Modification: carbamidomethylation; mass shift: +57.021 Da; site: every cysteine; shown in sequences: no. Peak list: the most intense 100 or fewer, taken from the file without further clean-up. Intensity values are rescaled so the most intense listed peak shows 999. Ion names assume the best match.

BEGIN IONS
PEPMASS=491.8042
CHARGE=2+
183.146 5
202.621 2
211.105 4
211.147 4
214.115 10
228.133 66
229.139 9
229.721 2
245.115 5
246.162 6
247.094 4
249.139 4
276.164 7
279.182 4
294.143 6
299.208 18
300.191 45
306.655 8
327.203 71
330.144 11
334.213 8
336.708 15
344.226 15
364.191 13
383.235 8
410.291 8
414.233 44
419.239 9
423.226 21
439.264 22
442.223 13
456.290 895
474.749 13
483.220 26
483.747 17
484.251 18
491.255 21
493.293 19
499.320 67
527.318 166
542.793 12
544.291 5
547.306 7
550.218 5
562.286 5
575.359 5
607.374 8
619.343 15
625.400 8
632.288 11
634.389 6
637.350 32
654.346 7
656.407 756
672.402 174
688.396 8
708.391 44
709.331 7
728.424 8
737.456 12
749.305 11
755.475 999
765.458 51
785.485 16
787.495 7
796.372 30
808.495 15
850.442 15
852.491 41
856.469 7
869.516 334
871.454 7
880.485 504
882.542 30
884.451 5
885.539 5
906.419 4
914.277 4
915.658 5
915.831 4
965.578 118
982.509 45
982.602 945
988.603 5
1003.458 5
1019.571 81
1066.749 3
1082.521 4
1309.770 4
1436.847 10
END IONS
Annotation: 456.290 is y4, 656.407 is y5, 755.475 is y6, 869.516 is y7, 228.133 is b2, 327.203 is b3, 527.318 is b4, 737.456 is b6, 808.495 is b7, 439.264 is y4-17, 852.491 is y7-17, 211.105 is b2-17, 299.208 is a3, 499.320 is a4, 982.602 is prec, 300.191 is internal-VK(+72.02), 414.233 is internal-NVK(+72.02), 229.139 is b2 isotope
Possible peptides:
#1 LNVK(+72.02)PLAR, 0.75

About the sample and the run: Source species: Mus musculus. Sample conditions: material: kidney. The peptides result from digestion with trypsin. The spectra were recorded on timsTOF Pro. Where isotope peaks gave a fragment's charge, it was converted to its singly charged m/z.